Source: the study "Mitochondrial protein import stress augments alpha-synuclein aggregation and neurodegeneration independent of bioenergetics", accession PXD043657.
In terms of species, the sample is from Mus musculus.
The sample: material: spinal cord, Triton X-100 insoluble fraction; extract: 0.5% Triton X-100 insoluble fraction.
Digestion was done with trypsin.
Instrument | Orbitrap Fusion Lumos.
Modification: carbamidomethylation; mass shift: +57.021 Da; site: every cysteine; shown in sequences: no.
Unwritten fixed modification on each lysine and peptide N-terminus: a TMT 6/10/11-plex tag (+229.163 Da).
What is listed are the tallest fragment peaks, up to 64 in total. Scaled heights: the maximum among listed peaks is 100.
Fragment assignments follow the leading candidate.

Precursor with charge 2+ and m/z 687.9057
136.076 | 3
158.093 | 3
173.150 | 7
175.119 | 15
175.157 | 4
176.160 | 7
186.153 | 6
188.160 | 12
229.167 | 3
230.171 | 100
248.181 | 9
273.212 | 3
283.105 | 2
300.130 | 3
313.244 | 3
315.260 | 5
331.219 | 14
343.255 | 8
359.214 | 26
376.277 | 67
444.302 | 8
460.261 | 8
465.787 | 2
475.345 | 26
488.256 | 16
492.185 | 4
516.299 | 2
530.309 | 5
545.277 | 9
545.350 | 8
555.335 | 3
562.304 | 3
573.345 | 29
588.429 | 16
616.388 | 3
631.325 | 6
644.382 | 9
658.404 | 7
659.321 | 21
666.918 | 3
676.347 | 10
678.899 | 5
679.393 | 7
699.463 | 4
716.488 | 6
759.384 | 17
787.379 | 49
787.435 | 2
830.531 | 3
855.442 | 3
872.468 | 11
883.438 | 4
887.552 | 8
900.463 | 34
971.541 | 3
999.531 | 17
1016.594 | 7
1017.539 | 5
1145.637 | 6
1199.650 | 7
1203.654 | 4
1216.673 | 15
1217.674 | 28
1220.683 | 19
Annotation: 230.171: cleaved tag, 300.130: int(GNQ), 331.219: a1, 359.214: b1, 376.277: y1, 460.261: a2, 475.345: y2, 488.256: b2, 545.277: b3, 588.429: y3, 631.325: a4, 659.321: b4, 678.899: p-H2O²⁺, 679.393: p-NH3²⁺, 699.463: y4-NH3, 716.488: y4, 759.384: a5, 787.379: b5, 830.531: y5, 872.468: a6, 883.438: b6-NH3, 887.552: y6, 900.463: b6, 971.541: a7, 999.531: b7, 1016.594: y7
Candidate peptides:
1. EEGNQLVK, 0.99
Molecular formula: C54[13C]8H105N13[15N]2O19
Error: +3.5 ppm
Share of listed intensity explained: 64%
Backbone bonds with an ion: 7 of 7
Protein: Sperm-associated antigen 1 (Spag1, Q80ZX8)